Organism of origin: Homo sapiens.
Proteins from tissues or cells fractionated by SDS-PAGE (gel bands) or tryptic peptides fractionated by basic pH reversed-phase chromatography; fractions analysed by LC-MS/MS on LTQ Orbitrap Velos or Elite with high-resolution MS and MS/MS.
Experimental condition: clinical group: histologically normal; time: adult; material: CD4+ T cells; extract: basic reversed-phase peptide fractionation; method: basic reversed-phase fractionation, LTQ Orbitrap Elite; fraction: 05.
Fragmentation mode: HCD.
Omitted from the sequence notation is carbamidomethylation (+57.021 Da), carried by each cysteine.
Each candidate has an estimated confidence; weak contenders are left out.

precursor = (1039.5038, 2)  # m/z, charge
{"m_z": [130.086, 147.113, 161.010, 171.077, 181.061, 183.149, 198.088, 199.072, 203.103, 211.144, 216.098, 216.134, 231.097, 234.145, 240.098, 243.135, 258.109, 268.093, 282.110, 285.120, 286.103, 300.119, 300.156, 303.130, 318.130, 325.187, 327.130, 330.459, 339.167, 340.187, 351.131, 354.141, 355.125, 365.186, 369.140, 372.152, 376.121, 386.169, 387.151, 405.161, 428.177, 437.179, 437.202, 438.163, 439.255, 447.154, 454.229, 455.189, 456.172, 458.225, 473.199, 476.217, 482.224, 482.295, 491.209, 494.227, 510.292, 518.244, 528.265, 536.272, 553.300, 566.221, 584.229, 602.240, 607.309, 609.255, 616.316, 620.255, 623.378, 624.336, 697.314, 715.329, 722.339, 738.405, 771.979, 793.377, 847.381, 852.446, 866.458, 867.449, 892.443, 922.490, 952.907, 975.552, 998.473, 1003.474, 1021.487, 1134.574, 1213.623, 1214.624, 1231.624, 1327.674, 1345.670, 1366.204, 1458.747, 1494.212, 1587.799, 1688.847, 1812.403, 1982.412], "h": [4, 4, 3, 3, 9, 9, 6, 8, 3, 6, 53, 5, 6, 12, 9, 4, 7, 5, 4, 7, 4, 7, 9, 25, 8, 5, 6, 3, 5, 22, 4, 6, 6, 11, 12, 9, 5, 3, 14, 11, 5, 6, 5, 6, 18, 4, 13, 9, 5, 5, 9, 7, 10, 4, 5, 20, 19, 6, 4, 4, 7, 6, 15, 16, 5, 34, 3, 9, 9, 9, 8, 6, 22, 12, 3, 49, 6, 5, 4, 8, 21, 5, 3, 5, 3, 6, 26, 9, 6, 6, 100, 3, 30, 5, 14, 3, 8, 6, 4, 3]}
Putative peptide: SQSSTELNPIEVAIDEMSK
Est. probability: 99%
Chemical formula: C86H144N22O35S
Monoisotopic mass: 2076.9885 Da
Mass error: +2.2 ppm
Explained intensity: 72%
Labelled peaks:
130.086: y1-NH3
147.113: y1
183.149: PI-CO internal
198.088: b2-H2O
199.072: b2-NH3
203.103: TE-CO internal
211.144: PI internal
216.098: b2
216.134: y2-H2O
231.097: TE internal
234.145: y2
243.135: EL internal
285.120: b3-H2O
286.103: b3-NH3
300.119: STE-H2O internal
300.156: EVA internal
303.130: b3
318.130: STE internal
325.187: LNP internal
340.187: PIE internal
365.186: y3
372.152: b4-H2O
376.121: DEM internal
405.161: SSTE internal
439.255: PIEV internal
454.229: ELNP internal
458.225: TELN internal
473.199: b5-H2O
476.217: y4-H2O
491.209: b5
494.227: y4
510.292: PIEVA internal
602.240: b6-H2O
607.309: y11-H2O++
609.255: y5
616.316: y11++
620.255: b6
623.378: PIEVAI internal
715.329: b7-H2O
722.339: y6
793.377: y7
847.381: b8
892.443: y8
1003.474: y9-H2O
1021.487: y9
1134.574: y10
1213.623: y11-H2O
1214.624: y11-H2O M+1
1231.624: y11
1345.670: y12
1458.747: y13
1587.799: y14
1688.847: y15